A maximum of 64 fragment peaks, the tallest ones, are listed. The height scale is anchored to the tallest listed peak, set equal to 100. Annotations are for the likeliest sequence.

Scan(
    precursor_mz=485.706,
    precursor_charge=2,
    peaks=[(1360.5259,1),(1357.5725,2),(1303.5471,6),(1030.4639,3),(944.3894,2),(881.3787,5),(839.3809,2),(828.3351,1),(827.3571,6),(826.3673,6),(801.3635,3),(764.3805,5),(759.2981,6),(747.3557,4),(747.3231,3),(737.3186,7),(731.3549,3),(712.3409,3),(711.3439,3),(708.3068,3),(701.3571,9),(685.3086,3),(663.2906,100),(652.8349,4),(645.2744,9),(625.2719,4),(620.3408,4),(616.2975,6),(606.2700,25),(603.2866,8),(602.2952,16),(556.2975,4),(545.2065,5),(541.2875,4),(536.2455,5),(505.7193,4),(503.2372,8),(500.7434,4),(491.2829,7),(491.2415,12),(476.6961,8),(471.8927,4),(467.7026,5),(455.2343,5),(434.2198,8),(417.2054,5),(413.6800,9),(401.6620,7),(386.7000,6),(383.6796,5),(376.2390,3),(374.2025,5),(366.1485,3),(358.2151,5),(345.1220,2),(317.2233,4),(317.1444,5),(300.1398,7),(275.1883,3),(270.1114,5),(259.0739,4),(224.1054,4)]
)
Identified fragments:
y8^2: 413.68
y4: 434.22
y5: 491.24
y6: 606.27
y7: 663.29
Call: GSYGN[+0.9840]GGAMR
How sure: very strong
Modifications: deamidation on N5; Elemental formula: C38H59N13O15S; Theoretical neutral mass: 969.3974 Da; Explained intensity: 36%; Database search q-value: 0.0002; Source protein: ADP-ribosylhydrolase ARH3 (ADPRS, Q9NX46); Location: 147-156

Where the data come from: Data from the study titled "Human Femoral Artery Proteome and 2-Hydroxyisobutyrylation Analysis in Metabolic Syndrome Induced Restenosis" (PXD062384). Sample: Homo sapiens. The protein sample was treated with trypsin for digestion. Instrument of acquisition: timsTOF Pro. Fragments with a clear isotope pattern were recalculated as singly charged ions.